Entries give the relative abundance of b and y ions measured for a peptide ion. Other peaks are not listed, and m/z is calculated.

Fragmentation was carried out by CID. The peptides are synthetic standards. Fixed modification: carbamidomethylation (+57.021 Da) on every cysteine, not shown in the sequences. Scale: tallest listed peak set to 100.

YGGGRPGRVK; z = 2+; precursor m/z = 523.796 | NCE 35
221.092	11	b2
246.181	5	y2
278.114	3	b3
335.135	5	b4
385.243	3	y7(2+)
401.209	100	b8(2+)
402.282	8	y3
413.754	8	y8(2+)
442.265	21	y9(2+)
450.744	50	b9(2+)
491.236	58	b5
556.357	74	y5
712.458	3	y6
801.411	3	b8
883.522	5	y9

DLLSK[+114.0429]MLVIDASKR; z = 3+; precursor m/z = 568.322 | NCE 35
175.119	1	y1
229.118	20	b2
231.145	3	y4(2+)
288.659	3	y5(2+)
342.202	5	b3
345.201	9	y6(2+)
390.246	4	y3
394.735	5	y7(2+)
429.234	3	b4
451.277	4	y8(2+)
458.252	2	b7(2+)
461.283	12	y4
507.786	2	b8(2+)
516.797	11	y9(2+)
576.310	15	y5
637.866	15	y10(2+)
671.372	2	b5
681.382	95	y11(2+)
689.394	20	y6
700.876	2	b12(2+)
737.924	100	y12(2+)
788.462	6	y7
794.466	7	y13(2+)
802.413	2	b6
901.547	4	y8
915.497	4	b7
1014.565	5	b8
1032.587	2	y9

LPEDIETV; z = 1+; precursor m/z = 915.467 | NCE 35
340.187	9	b3
455.214	56	b4
568.298	46	b5
697.340	100	b6
705.330	1	y6
798.388	49	b7
802.383	18	y7

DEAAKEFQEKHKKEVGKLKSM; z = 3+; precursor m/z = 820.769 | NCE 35
245.077	12	b2
316.114	18	b3
365.185	15	y3
381.731	6	y7(2+)
387.151	18	b4
460.211	6	b8(2+)
478.269	12	y4
515.246	9	b5
524.733	9	b9(2+)
574.347	12	y10(2+)
588.780	12	b10(2+)
606.364	9	y5
642.876	26	y11(2+)
644.289	24	b6
657.310	12	b11(2+)
663.386	35	y6
706.924	44	y12(2+)
721.357	100	b12(2+)
762.454	88	y7
771.445	79	y13(2+)
785.405	50	b13(2+)
791.357	29	b7
835.475	6	y14(2+)
849.926	15	b14(2+)
891.497	35	y8
899.460	35	b15(2+)
909.009	29	y15(2+)
919.416	15	b8
927.971	12	b16(2+)
973.530	85	y16(2+)
992.018	62	b17(2+)
1019.592	56	y9
1037.578	65	y17(2+)
1048.458	88	b9
1073.096	41	y18(2+)
1108.615	29	y19(2+)
1112.608	24	b19(2+)
1147.687	21	y10
1176.553	32	b10
1284.746	9	y11
1412.841	3	y12
1441.707	6	b12

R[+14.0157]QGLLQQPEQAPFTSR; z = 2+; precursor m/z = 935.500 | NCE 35
299.183	5	b2
356.204	1	b3
363.199	4	y3
468.233	3	y8(2+)
469.288	4	b4
510.267	3	y4
532.796	1	b9(2+)
582.372	8	b5
596.825	5	b10(2+)
607.320	39	y5
632.344	6	b11(2+)
644.818	1	y11(2+)
678.357	24	y6
680.870	1	b12(2+)
710.431	24	b6
754.404	2	b13(2+)
757.902	2	y13(2+)
786.412	3	y14(2+)
806.416	80	y7
838.489	58	b7
848.444	1	b15(2+)
850.442	8	y15(2+)
1032.511	73	y9
1064.585	82	b9
1160.569	20	y10
1192.643	36	b10
1263.680	100	b11
1288.628	13	y11
1360.733	2	b12
1401.712	15	y12
1507.802	10	b13
1514.796	4	y13
1571.818	38	y14
1608.849	6	b14
1695.881	16	b15
1699.876	11	y15

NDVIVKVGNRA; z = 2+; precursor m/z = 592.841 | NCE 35
230.077	16	b2
246.156	1	y2
322.696	5	y6(2+)
329.146	88	b3
335.200	1	b6(2+)
360.199	7	y3
372.230	6	y7(2+)
384.734	2	b7(2+)
417.220	56	y4
428.772	20	y8(2+)
442.230	42	b4
470.267	5	b9(2+)
478.306	89	y9(2+)
516.289	73	y5
535.819	12	y10(2+)
541.298	43	b5
548.317	30	b10(2+)
644.384	84	y6
669.393	4	b6
743.452	100	y7
768.461	31	b7
825.483	4	b8
856.536	62	y8
939.526	1	b9
955.605	6	y9